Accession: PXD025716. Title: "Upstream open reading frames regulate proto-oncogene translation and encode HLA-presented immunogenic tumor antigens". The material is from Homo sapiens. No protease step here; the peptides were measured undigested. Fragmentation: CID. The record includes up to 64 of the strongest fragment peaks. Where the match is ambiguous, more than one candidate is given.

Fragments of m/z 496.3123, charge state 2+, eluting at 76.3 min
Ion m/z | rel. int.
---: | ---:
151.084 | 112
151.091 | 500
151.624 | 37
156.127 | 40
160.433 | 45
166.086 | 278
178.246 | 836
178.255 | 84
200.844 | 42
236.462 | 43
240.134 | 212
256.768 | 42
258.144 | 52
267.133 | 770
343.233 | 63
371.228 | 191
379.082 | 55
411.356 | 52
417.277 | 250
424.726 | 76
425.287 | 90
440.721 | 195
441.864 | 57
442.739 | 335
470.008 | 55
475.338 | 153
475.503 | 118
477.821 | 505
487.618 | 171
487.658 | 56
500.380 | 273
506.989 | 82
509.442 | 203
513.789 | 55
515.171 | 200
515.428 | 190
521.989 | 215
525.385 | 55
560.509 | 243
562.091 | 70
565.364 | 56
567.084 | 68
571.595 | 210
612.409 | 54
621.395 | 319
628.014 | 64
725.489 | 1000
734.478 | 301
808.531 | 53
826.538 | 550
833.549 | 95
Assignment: GTVLKIITF (confident, 99%)
Bonds covered: 6 of 8; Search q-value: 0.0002; Observed mass: 990.610 Da; Stretches of unproven order: G1-T2, K5-I6
Identified fragments:
725.49,b7
267.13,y2
826.54,b8
621.40,y5
734.48,y6
166.09,y1
417.28,y7^2
240.13,b3-H2O
371.23,b4
833.55,y7
343.23,a4
612.41,b6
808.53,b8-H2O
258.14,b3